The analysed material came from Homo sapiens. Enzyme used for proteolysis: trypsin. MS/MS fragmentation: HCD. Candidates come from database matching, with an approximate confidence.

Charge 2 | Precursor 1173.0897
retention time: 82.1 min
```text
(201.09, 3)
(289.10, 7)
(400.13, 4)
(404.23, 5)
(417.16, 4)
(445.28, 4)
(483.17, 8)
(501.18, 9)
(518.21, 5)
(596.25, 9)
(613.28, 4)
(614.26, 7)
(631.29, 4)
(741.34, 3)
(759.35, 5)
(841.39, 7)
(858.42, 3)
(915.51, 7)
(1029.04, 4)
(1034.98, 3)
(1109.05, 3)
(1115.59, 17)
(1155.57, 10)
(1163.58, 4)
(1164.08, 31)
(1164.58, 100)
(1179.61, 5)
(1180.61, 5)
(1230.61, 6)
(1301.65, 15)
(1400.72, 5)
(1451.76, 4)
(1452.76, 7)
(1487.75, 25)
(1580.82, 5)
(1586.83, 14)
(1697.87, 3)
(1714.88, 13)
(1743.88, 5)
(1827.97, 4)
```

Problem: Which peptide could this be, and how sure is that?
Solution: QC[+57.0215]QTLQVSVADAEQRGENALK
Assignment confidence: almost certain, 99%

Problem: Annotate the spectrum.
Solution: 1164.58 precursor-NH3 2+; 1164.08 precursor-H2O 2+; 1487.75 y14; 1115.59 y10; 1301.65 y12; 1586.83 y15; 1714.88 y16; 501.18 b4-NH3; 289.10 b2; 614.26 b5-NH3; 915.51 y8; 841.39 b7-NH3; 1230.61 y11; 759.35 b6; 1400.72 y13; 518.21 b4; 445.28 y4; 631.29 b5; 1029.04 y19 2+; 417.16 b3; 400.13 b3-NH3; 613.28 b5-H2O; 1827.97 y17; 741.34 b6-H2O; 858.42 b7; 201.09 internal AE; 1109.05 y20 2+; 1034.98 b19-NH3 2+; 1697.87 y16-NH3

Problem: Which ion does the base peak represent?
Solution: The peak at m/z 1164.58 comes from precursor-NH3 2+, that is, the whole peptide after loss of ammonia.